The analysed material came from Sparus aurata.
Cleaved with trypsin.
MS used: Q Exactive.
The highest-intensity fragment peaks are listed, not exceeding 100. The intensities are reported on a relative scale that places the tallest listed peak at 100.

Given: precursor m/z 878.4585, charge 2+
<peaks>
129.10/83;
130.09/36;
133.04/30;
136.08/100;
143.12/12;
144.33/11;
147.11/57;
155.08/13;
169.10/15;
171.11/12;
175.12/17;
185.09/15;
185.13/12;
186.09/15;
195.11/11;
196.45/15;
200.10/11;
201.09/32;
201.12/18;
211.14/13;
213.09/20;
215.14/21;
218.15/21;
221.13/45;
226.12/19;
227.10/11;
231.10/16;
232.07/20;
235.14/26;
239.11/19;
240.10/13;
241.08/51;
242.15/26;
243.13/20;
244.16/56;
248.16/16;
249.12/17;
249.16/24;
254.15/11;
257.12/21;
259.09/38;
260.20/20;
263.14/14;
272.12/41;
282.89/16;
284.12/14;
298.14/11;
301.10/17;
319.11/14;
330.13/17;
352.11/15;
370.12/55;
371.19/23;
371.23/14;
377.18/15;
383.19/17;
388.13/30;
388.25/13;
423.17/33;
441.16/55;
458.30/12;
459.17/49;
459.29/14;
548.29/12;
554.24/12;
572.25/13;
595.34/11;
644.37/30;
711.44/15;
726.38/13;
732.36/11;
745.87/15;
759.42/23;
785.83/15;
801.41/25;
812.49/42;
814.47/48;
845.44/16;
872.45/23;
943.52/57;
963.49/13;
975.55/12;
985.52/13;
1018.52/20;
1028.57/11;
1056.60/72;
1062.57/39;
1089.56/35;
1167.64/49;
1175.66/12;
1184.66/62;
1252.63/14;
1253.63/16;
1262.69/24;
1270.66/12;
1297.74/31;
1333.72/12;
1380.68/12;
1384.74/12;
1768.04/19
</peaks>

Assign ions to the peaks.
y1 +K	147.11
y2 +I	260.20
y3 +Q	388.25
y4 +A	459.29
y6 +NA	644.37
y8 +GL	814.47
y9 +E	943.52
y10 +L	1056.60
y11 +Q	1184.66
y12 +I	1297.74
b2 +EE	259.09
b3 +E	388.13
b4 +A	459.17
b5 +I	572.25
y1-H2O	129.10
y1-NH3	130.09
y3-NH3	371.23
y11-NH3	1167.64
b2-H2O	241.08
b3-H2O	370.12
b4-H2O	441.16
b5-H2O	554.24
a2	231.10
internal-NAA	257.12
internal-EEA	330.13
internal-QLE	371.19

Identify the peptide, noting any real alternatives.
EEEAIQLEGLNAAQIK
P(correct): 99%